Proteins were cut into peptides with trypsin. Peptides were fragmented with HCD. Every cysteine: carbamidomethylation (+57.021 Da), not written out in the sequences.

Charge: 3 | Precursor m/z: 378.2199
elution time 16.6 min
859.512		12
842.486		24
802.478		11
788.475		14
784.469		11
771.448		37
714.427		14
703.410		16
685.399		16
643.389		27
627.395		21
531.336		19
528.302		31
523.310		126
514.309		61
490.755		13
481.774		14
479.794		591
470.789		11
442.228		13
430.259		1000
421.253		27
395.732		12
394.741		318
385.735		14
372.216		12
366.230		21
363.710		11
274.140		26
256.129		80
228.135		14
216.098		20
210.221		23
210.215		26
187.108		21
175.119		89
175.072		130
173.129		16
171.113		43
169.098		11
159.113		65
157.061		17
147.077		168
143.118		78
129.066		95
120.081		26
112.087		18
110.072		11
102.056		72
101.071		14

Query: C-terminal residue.
Arginine, written R.

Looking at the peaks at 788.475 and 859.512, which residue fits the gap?
The separation is 71.037, consistent with alanine (A) at residue mass 71.037.

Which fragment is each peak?
101.07 (int. AG-CO) | 112.09 (imm. R-NH3) | 129.07 (int. AG) | 143.12 (int. VA-CO) | 147.08 (a2) | 157.06 (b2-H2O) | 159.11 (int. SV-CO) | 169.10 (int. SV-H2O) | 171.11 (int. VA) | 175.07 (b2) | 175.12 (y1) | 187.11 (int. SV) | 216.10 (int. AGS) | 228.14 (int. VAG) | 256.13 (b3-H2O) | 274.14 (b3) | 366.23 (y6++) | 372.22 (precursor-H2O+++) | 385.74 (y7-H2O++) | 394.74 (y7++) | 421.25 (y8-H2O++) | 430.26 (y8++) | 470.79 (y9-H2O++) | 479.79 (y9++) | 514.31 (y4-NH3) | 523.31 (y10++) | 531.34 (y4) | 627.40 (y5-NH3) | 714.43 (y6-NH3) | 771.45 (y7-NH3) | 788.48 (y7) | 842.49 (y8-NH3) | 859.51 (y8)

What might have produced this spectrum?
  SSVAGSLSLRR, probability 0.99

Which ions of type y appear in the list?
y1, y4, y6, y7, y8, y9 and y10.

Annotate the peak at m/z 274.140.
The peak at m/z 274.140 is assigned to b3, which represents the first 3 residues (SSV), charge 1+.

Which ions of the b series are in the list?
b2 and b3.

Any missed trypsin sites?
The count is 1, after R10.